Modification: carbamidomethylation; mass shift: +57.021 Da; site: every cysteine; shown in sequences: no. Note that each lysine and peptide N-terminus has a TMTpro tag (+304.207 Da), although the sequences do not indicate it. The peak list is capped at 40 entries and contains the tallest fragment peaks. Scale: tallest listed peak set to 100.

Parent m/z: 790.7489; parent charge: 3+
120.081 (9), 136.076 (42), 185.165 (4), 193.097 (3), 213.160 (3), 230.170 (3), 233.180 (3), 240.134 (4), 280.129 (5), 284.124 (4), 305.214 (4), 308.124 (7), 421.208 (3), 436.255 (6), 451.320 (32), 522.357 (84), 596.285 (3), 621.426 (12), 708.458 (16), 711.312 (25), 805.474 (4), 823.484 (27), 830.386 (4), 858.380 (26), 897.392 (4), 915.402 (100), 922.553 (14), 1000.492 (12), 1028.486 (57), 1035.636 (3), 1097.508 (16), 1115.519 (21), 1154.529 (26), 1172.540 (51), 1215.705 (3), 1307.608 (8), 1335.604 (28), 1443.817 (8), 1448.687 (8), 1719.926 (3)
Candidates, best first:
  MCDFGISGYLVDSVAK - almost certain
PTMs: only the fixed ones
Molecular formula: C93[13C]14H170N20[15N]4O31S2
Share of listed intensity explained: 95%
Backbone bonds with an ion: 15 of 15
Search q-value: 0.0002
Precursor neutral mass: 2369.225 Da
Residues whose order the peaks leave open: none
Peaks accounted for: 120.081 Imm-F | 136.076 Imm-Y | 185.165 LV-CO internal | 213.160 LV internal | 305.214 tag ion | 308.124 SGY internal | 421.208 ISGY internal | 436.255 b1+ | 451.320 y1+ | 522.357 y2+ | 596.285 b2+ | 621.426 y3+ | 708.458 y4+ | 711.312 b3+ | 805.474 y5-H2O+ | 823.484 y5+ | 830.386 a4+ | 858.380 b4+ | 897.392 b5-H2O+ | 915.402 b5+ | 922.553 y6+ | 1000.492 a6+ | 1028.486 b6+ | 1035.636 y7+ | 1097.508 b7-H2O+ | 1115.519 b7+ | 1154.529 b8-H2O+ | 1172.540 b8+ | 1307.608 a9+ | 1335.604 b9+ | 1448.687 b10+

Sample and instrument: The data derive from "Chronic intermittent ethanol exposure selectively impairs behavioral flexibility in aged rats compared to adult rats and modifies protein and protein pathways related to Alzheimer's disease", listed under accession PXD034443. Organism(s): Rattus norvegicus. Conditions of this sample: material: hippocampus; time: aged (70 weeks old at start); tmt mix: ethanol gavage and water gavage rats; fraction: 10. Protease: trypsin. Mass spectrometer used: Q Exactive HF.